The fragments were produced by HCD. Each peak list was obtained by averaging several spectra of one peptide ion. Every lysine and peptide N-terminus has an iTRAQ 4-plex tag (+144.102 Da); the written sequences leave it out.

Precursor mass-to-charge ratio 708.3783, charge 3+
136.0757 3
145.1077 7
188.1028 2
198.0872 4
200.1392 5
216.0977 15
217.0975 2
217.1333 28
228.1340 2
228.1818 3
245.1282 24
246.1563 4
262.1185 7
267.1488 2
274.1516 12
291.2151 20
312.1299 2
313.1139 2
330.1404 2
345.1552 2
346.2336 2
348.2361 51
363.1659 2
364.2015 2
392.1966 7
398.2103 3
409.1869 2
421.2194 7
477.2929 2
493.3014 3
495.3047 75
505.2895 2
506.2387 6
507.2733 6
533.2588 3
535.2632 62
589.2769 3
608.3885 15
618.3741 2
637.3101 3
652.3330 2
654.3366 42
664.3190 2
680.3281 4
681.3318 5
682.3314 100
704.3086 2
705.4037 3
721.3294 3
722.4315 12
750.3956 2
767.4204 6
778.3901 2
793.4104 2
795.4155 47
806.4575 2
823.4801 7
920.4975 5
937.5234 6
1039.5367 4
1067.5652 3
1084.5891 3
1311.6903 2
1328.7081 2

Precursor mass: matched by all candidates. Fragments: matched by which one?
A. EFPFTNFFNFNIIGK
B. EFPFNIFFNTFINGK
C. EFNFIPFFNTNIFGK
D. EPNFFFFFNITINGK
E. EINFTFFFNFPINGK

C (EFNFIPFFNTNIFGK).

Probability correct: 99%
Assignments:
m/z 682.3314: b_4
m/z 495.3047: y_3
m/z 535.2632: b_3
m/z 348.2361: y_2
m/z 795.4155: b_5
m/z 654.3366: a_4
m/z 217.1333: int(PF-CO)
m/z 245.1282: int(PF)
m/z 291.2151: y_1
m/z 608.3885: y_4
m/z 216.0977: int(NT)
m/z 722.4315: y_5
m/z 274.1516: b_1
m/z 421.2194: b_2
m/z 262.1185: int(FN)
m/z 823.4801: y_6
m/z 145.1077: tag ion
m/z 392.1966: int(PFF)
m/z 506.2387: int(PFFN)
m/z 937.5234: y_7
m/z 767.4204: a_5
m/z 507.2733: a_3
m/z 200.1392: int(NI-CO)
m/z 920.4975: y_7-NH3
m/z 246.1563: a_1
m/z 198.0872: int(NT-H2O)
m/z 1039.5367: b_7
m/z 1067.5652: y_8-NH3
m/z 1084.5891: y_8
m/z 721.3294: int(PFFNTN)
m/z 705.4037: y_5-NH3
m/z 345.1552: int(FNT-H2O)
m/z 409.1869: int(FNF)
m/z 1328.7081: y_10
m/z 330.1404: int(NTN)
m/z 228.1340: int(NI)
m/z 363.1659: int(FNT)
m/z 477.2929: y_3-H2O
m/z 778.3901: b_5-NH3
m/z 806.4575: y_6-NH3
m/z 312.1299: int(NTN-H2O)
m/z 217.0975: int(NT) iso1
m/z 664.3190: b_4-H2O
m/z 188.1028: int(NT-CO)
m/z 1311.6903: y_10-NH3